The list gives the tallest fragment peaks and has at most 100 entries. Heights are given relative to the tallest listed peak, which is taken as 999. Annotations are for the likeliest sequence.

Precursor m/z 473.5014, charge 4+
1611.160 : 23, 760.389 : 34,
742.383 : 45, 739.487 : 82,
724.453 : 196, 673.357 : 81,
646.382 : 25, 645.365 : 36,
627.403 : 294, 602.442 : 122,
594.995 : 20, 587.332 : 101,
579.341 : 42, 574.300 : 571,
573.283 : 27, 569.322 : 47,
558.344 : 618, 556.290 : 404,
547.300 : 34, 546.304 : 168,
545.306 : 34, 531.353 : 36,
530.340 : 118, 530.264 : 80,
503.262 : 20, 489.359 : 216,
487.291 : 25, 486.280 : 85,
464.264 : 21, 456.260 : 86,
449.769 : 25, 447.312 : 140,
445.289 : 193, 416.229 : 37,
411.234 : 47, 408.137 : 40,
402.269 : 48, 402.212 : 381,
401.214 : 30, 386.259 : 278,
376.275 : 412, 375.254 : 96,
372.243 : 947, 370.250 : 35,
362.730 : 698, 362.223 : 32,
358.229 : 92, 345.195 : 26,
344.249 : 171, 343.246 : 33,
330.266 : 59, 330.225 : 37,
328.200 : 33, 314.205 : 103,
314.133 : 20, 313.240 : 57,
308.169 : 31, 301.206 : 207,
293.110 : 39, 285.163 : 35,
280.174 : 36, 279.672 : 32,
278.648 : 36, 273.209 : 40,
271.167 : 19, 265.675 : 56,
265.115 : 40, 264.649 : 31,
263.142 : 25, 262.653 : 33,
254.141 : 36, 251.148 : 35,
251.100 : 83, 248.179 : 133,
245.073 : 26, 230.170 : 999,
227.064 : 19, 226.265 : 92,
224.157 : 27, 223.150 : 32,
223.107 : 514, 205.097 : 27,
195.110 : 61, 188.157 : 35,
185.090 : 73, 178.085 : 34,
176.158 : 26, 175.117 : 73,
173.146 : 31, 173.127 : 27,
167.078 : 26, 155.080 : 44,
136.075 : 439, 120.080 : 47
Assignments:
376.275 y1 +K(tmt)
447.312 y2 +A
224.157 y2^2
530.340 y3 +T(-h2o)
265.675 y3^2
627.403 y4 +P
314.205 y4^2
724.453 y5 +P
362.730 y5^2
402.212 b2 +(tmt)-GD
574.300 b4 +AT
760.389 b6 +VS
411.234 y6-H2O^2
556.290 b4-H2O
742.383 b6-H2O
546.304 a4
408.137 YED internal
136.075 immonium Y
230.170 cleaved tag
Top hit: (tmt)-GDATVSYEDPPT(-h2o)AK(tmt)
How sure: fairly high
Modified residues: a TMT 6/10/11-plex tag on the N-terminus, dehydration on T12 and a TMT 6/10/11-plex tag on K14 | Formula: C78[13C]8H133N17[15N]2O28 | Share of listed intensity explained: 46% | Bonds covered: 8 of 13 | Neutral mass: 1889.976 Da | Order not fixed by the main ion series: G1-D2, A3-T4, V5-S6, Y7-D9

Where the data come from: The sample was prepared from Homo sapiens. The sample: strain: SaOS-2; material: osteosarcoma cells; tmt mix: MST4 overexpression and empty vector control, three replicates each. Protease: trypsin. Measured on Orbitrap Fusion (HCD).